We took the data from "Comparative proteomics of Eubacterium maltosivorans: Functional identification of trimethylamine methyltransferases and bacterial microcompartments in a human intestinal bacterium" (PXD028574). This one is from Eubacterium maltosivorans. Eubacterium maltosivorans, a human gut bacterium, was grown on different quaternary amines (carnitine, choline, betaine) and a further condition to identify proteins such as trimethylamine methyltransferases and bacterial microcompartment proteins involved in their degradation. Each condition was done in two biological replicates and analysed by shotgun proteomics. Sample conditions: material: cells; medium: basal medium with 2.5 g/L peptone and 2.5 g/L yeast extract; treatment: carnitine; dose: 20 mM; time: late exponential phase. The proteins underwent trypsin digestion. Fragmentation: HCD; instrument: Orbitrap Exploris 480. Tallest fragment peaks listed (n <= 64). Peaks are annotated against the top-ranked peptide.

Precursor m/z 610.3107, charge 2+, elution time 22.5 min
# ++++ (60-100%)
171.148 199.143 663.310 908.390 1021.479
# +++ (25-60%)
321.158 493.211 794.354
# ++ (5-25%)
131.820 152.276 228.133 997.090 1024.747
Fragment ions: 171.148 [a2], 199.143 [b2], 228.133 [internal IN], 321.158 [y2], 493.211 [y4], 663.310 [y6], 794.354 [y7], 908.390 [y8], 1021.479 [y9]
Assignment: VVINMGLGDC(+71.04)K
Certainty: likely, 75%
Next best: something else, long shot, 25%